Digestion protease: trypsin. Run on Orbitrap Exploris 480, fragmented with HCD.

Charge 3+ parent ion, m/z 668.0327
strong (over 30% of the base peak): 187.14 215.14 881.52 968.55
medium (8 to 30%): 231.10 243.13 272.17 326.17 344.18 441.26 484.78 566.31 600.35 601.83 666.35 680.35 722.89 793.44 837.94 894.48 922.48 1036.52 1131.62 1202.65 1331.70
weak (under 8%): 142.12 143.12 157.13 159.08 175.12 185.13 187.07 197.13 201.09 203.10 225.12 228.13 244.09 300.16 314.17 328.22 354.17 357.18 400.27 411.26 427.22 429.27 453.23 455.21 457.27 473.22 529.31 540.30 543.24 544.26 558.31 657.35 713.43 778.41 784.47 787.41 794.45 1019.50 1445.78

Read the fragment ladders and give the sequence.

The 3+ precursor at m/z 668.0327 corresponds to a neutral mass of 2001.076 Da.

y ions, from the C-terminus, starting at water plus a proton (19.018):
y1 175.12: +156.10 = R
y2 272.17: +97.05 = P
y3 400.27: +128.10 = K
y4 529.31: +129.04 = E
y5 600.35: +71.04 = A
y6 713.43: +113.08 = L/I
y7 784.47: +71.04 = A
y8 881.52: +97.05 = P
y9 968.55: +87.03 = S
y10 1131.62: +163.07 = Y
y11 1202.65: +71.03 = A
y12 1331.70: +129.05 = E
Remaining mass between the last y ion and MH+: 670.38 = a gap of unknown composition

b ladder (N-terminus first), start = proton (1.007):
b2 215.14: +214.13 = perhaps L/I + T (order unknown)
b3 328.22: +113.08 = L/I
b4 429.27: +101.05 = T
b5 558.31: +129.04 = E

Across the two ladders, b 558.31 to the complement of y 1331.70: 113.08 = L/I

Putting the steps together: (214.13 Da)LTELEAYSPALAEKPR. This is not a full sequence. L = Leu or Ile.

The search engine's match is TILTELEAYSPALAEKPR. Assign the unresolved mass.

214.13 Da is TI, whose residues add up to 214.132.
Peptide mass: 2001.078 Da (calculated).

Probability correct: 99%
Fragment matches: internal AL-CO at 157.13; y1 at 175.12; internal AL at 185.13; a2 at 187.14; b2-H2O at 197.13; internal EA at 201.09; internal TE-CO at 203.10; b2 at 215.14; internal EL-H2O at 225.12; internal TE at 231.10; internal EL at 243.13; y2 at 272.17; internal LEA at 314.17; internal LTE-H2O at 326.17; b3 at 328.22; internal LTE at 344.18; y3 at 400.27; b4-H2O at 411.26; b4 at 429.27; y8++ at 441.26; internal ILTE at 457.27; internal TELE at 473.22; y9++ at 484.78; y4 at 529.31; b5-H2O at 540.30; b5 at 558.31; y10++ at 566.31; y5 at 600.35; y11++ at 601.83; y12-H2O++ at 657.35; y12++ at 666.35; y6 at 713.43; y13++ at 722.89; y14-H2O++ at 778.41; y7 at 784.47; y14++ at 787.41; y15++ at 837.94; y8 at 881.52; y16++ at 894.48; y9 at 968.55; y10 at 1131.62; y11 at 1202.65; y12 at 1331.70